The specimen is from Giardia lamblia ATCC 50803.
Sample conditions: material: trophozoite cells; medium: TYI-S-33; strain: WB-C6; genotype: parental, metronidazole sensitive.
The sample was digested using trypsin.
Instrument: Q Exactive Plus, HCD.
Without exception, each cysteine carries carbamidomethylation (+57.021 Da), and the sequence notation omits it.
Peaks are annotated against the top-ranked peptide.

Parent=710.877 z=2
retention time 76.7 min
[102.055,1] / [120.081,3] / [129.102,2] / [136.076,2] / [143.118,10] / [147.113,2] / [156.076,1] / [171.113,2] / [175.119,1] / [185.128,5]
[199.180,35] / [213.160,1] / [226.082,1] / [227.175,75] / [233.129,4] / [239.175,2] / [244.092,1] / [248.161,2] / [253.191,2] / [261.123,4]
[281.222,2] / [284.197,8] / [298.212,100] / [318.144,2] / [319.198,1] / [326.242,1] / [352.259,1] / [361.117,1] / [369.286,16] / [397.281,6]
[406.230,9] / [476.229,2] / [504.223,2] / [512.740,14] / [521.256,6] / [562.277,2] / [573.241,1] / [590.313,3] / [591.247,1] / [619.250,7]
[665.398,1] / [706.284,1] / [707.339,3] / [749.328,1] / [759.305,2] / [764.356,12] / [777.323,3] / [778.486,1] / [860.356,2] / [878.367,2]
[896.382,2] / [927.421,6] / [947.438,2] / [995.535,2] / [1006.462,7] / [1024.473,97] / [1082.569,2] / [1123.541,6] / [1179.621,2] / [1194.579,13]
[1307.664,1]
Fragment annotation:
147.113	y1 +K
248.161	y2 +T
319.198	y3 +A
406.230	y4 +S
521.256	y5 +D
707.339	y6 +W
764.356	y7 +G
927.421	y8 +Y
1024.473	y9 +P
512.740	y9²⁺
1123.541	y10 +V
562.277	y10²⁺
1194.579	y11 +A
1307.664	y12 +L
227.175	b2 +IL
298.212	b3 +A
397.281	b4 +V
129.102	y1-H2O
1006.462	y9-H2O
199.180	a2
369.286	a4
143.118	int(AV-CO)
171.113	int(AV)
185.128	int(LA)
233.129	int(PY-CO)
261.123	int(PY)
284.197	int(LAV)
318.144	int(PYG)
504.223	int(PYGW)
619.250	int(PYGWD)
706.284	int(PYGWDS)
136.076	imm(Y)
Assignment: ILAVPYGWDSATK
Confidence: 95%
Mods: none
Molecular formula: C67H101N15O19
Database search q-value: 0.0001
Source protein: Uncharacterized protein (GL50803_0011354, A8BFE9)
Location: 99-111
Species: Giardia intestinalis
Neutral mass: 1419.739 Da
Order taken from the database: none